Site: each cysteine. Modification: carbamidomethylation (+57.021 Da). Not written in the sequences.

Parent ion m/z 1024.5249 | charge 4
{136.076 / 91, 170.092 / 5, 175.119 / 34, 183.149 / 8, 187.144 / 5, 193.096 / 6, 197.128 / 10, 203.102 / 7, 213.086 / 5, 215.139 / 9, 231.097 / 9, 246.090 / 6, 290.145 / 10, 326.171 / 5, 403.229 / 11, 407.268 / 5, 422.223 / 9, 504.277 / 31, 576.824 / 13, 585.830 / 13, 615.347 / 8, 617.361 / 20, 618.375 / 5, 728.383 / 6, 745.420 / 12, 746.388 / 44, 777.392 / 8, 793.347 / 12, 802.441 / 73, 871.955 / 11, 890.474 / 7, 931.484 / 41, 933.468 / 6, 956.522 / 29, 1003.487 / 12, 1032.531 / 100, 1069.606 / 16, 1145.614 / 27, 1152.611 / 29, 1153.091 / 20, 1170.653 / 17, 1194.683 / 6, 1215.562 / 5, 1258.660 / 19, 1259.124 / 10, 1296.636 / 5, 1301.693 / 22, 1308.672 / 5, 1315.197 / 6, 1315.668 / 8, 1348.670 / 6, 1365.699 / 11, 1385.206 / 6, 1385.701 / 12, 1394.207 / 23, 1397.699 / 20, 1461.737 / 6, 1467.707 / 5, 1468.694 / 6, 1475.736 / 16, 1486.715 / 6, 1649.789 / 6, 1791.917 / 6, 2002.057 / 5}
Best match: KGSITQMPILTMPNDDITHPIPDLTGYITEGQITLDR (confident, 99%)
Calculated monoisotopic mass: 4094.0704 Da; Measured neutral mass: 4094.070 Da; Residues the ladder does not order: K1-Q6, P13-H19, P20-I21, P22-T25
Assigned peaks: {"immonium Y": 136.076, "y1": 175.119, "int IT-CO": 187.144, "int IT-H2O": 197.128, "int TE-CO": 203.102, "int PD": 213.086, "int IT": 215.139, "int TE": 231.097, "y2": 290.145, "int IPD": 326.171, "y3": 403.229, "b8^2": 422.223, "y4": 504.277, "b11-H2O^2": 576.824, "b11^2": 585.830, "b6": 615.347, "y5": 617.361, "y6": 745.420, "b7": 746.388, "y7": 802.441, "y8": 931.484, "b9": 956.522, "y9": 1032.531, "b10": 1069.606, "y10": 1145.614, "b11": 1170.653, "b12": 1301.693, "y11": 1308.672, "y12-NH3": 1348.670, "y12": 1365.699, "b26-H2O^2": 1385.206, "b26-NH3^2": 1385.701, "b26^2": 1394.207, "y25^2": 1397.699, "b27^2": 1475.736, "y16": 1791.917, "y18": 2002.057}

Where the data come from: Experimental condition: organism: Metallosphaera javensis; material: whole cells; treatment: none (host monoculture). Proteins were subjected to digestion with trypsin. Setup: Orbitrap Exploris 480, HCD.